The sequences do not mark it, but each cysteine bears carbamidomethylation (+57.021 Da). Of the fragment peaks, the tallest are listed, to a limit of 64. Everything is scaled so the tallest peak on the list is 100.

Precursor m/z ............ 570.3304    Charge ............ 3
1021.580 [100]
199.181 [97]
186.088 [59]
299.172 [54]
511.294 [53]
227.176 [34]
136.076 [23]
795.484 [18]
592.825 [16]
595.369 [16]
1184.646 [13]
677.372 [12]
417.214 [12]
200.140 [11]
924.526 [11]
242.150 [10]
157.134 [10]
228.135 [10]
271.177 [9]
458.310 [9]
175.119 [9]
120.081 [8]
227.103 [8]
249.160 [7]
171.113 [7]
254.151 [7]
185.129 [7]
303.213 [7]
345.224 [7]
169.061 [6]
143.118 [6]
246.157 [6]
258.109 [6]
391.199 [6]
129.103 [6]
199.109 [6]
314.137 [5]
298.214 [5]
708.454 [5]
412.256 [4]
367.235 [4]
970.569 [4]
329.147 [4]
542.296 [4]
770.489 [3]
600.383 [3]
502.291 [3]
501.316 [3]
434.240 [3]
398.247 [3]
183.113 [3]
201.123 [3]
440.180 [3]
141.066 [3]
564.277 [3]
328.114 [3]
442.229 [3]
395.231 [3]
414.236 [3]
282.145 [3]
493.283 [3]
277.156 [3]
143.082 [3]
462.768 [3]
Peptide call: LIANLYPESIHLVAR
ID confidence: confident, 99%
Not ruled out: n/a
Modifications: none | Theoretical neutral mass: 1707.9672 Da | Error: +1.3 ppm | Explained intensity: 81% | Bonds covered: 13 of 14 | Source protein: TRAP transporter solute receptor, TAXI family (Pden_0664, A1AZT2) | Location: 123-137 | Species: Paracoccus denitrificans
Explained peaks:
mz,ion
175.119,y1
246.157,y2
345.224,y3
458.310,y4
595.369,y5
708.454,y6
795.484,y7
398.247,y7²⁺
924.526,y8
462.768,y8²⁺
1021.580,y9
511.294,y9²⁺
1184.646,y10
592.825,y10²⁺
227.176,b2
298.214,b3
412.256,b4
502.291,y9-H2O²⁺
395.231,b4-NH3
199.181,a2
157.134,int IA-CO
183.113,int SI-H2O
185.129,int IA
186.088,int AN
199.109,int PE-CO
200.140,int NL-CO
201.123,int SI
227.103,int PE
228.135,int NL
249.160,int LY-CO
277.156,int LY
299.172,int IAN
314.137,int PES
391.199,int NLY
564.277,int PESIH
136.076,immonium Y
Probable second peptide in the scan: VAAEGLVGVAVR [z=2] - b2 171.113, b3 242.150, y5 501.316, y6 600.383, y8 770.489, y10 970.569

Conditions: Source species: Paracoccus denitrificans PD1222. Sample conditions: strain: PD1222; material: cells; time: mid-exponential phase; extract: SDS lysate, tryptic peptides (SP3). For digestion, trypsin was used. These spectra were measured on Q Exactive.